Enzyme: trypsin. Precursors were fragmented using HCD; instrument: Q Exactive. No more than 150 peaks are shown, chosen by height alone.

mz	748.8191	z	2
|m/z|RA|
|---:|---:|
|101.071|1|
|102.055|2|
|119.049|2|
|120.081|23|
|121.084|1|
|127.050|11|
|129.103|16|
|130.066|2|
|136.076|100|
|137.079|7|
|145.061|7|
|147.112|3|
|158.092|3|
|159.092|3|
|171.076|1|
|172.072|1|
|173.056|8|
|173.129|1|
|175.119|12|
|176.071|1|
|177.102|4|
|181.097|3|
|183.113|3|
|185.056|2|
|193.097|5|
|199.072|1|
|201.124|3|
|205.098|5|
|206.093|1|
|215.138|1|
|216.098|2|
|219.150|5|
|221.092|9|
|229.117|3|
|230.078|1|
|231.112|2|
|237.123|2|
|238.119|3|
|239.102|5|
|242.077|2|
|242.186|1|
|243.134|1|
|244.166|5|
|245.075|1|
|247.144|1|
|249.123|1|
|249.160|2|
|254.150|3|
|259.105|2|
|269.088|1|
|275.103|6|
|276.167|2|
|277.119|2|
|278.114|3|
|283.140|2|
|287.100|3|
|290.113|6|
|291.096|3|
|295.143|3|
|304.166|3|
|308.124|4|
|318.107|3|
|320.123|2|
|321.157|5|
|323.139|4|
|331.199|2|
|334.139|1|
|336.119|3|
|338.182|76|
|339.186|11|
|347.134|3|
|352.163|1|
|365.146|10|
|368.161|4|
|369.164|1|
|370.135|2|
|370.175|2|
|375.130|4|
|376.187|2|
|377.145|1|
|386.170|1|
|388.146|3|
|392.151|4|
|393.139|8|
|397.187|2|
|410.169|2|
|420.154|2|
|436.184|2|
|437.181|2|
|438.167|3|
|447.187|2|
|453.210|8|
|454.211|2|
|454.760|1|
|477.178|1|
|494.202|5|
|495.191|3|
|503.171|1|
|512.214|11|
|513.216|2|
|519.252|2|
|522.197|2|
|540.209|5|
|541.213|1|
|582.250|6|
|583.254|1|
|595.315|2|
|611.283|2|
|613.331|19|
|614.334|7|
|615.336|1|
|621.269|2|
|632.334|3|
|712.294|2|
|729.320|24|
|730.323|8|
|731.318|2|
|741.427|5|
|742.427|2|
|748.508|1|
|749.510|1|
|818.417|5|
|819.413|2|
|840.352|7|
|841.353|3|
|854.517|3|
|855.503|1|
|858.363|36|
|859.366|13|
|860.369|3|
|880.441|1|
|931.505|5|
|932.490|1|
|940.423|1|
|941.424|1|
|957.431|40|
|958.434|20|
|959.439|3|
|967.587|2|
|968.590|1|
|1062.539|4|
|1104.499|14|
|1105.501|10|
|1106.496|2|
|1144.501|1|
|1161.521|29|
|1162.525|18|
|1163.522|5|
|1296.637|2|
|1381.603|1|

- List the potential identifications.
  {"N(deam)GYGFVEFEDYR": 0.99}

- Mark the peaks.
  y1 (175.119), y2 (338.182), y3 (453.210), y4 (582.250), y5 (729.320), y6 (858.363), y7 (957.431), y8 (1104.499), y9 (1161.521), y11 (1381.603), b2 (173.056), b3 (336.119), b4 (393.139), b5 (540.209), y1-NH3 (158.092), y2-NH3 (321.157), y3-NH3 (436.184), y5-NH3 (712.294), y6-H2O (840.352), y9-NH3 (1144.501), b3-H2O (318.107), b4-H2O (375.130), b5-H2O (522.197), b6-H2O (621.269), a2 (145.061), a3 (308.124), a4 (365.146), a5 (512.214), int(GF-CO) (177.102), int(GY-CO) (193.097), int(VE-CO) (201.124), int(GF) (205.098), int(FV-CO) (219.150), int(GY) (221.092), int(VE) (229.117), int(ED) (245.075), int(FV) (247.144), int(EF-CO) (249.123), int(EF-H2O) (259.105), int(EF) (277.119), int(GYG) (278.114), int(GFV) (304.166), int(YGF) (368.161), int(FVE) (376.187), immonium E (102.055), immonium F (120.081), immonium Y (136.076), immonium F iso1 (121.084), immonium Y iso1 (137.079), y2 iso1 (339.186), int(YGF) iso1 (369.164), y3 iso1 (454.211), a5 iso1 (513.216), b5 iso1 (541.213), y4 iso1 (583.254), y5 iso1 (730.323), y6-H2O iso1 (841.353), y6 iso1 (859.366), y6 iso2 (860.369), y7 iso1 (958.434), y7 iso2 (959.439), y8 iso1 (1105.501), y8 iso2 (1106.496), y9 iso1 (1162.525), y9 iso2 (1163.522)

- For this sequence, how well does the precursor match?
  The computed m/z is 748.8201; the error is therefore -1.3 ppm.

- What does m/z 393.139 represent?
  m/z 393.139 = b4; the first 4 residues (NGYG), charge 1+.

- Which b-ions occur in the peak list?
  b2, b3, b4 and b5.

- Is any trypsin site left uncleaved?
  None.